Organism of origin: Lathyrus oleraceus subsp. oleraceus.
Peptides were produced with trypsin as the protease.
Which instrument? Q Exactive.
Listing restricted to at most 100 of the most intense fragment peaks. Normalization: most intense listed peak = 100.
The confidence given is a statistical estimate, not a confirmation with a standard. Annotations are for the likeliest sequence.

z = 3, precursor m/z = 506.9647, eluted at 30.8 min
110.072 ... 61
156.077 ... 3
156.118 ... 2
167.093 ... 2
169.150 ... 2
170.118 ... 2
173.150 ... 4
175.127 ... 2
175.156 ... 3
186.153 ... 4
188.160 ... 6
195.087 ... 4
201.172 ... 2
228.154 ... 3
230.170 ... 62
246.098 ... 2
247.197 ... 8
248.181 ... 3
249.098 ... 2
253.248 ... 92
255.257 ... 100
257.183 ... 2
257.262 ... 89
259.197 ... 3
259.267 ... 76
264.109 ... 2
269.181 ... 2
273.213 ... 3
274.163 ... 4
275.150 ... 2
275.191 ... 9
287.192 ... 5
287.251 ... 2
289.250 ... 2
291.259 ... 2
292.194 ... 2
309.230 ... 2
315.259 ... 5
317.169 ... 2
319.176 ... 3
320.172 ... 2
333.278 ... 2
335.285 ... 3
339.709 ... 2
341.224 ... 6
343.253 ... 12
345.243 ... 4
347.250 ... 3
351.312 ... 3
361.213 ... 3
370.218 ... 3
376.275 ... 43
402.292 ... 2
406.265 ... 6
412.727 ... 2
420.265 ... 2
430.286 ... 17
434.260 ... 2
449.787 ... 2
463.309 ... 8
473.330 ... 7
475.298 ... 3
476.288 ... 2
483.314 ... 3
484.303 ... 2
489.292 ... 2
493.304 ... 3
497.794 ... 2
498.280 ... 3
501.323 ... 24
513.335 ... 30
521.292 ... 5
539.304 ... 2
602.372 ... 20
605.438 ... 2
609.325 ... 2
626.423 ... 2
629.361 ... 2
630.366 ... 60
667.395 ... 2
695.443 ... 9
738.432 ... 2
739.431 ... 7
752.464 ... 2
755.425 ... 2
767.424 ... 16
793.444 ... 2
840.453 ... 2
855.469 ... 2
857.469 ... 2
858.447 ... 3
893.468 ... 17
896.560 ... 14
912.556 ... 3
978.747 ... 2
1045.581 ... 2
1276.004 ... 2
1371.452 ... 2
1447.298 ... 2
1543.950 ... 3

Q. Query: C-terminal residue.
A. The residue is lysine (K).

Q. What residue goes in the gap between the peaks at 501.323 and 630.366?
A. The peaks are 129.043 apart, matching glutamate (E) with residue mass 129.043.

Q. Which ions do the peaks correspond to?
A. 376.275 (y1 +K(tmt)), 513.335 (y2 +H), 626.423 (y3 +L), 695.443 (y4 +S(-h2o)), 752.464 (y5 +G), 343.253 (b1 +(tmt)-L), 430.286 (b2 +S), 501.323 (b3 +A), 630.366 (b4 +E), 767.424 (b5 +H), 412.727 (b6^2 +G), 893.468 (b7 +S(-h2o)), 339.709 (y4-NH3^2), 483.314 (b3-H2O), 315.259 (a1), 402.292 (a2), 473.330 (a3), 602.372 (a4), 739.431 (a5), 246.098 (internal-HGS(-h2o)-H2O), 264.109 (internal-HGS(-h2o)), 320.172 (internal-S(-h2o)LH), 110.072 (Imm-H), 230.170 (cleaved tag)

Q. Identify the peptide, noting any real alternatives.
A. {"(tmt)-LSAEHGS(-h2o)LHK(tmt)": 0.90}

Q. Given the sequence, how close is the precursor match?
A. Error in ppm: +0.2 (calculated m/z 506.9646).

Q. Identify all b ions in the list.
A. b1, b2, b3, b4, b5, b6 and b7.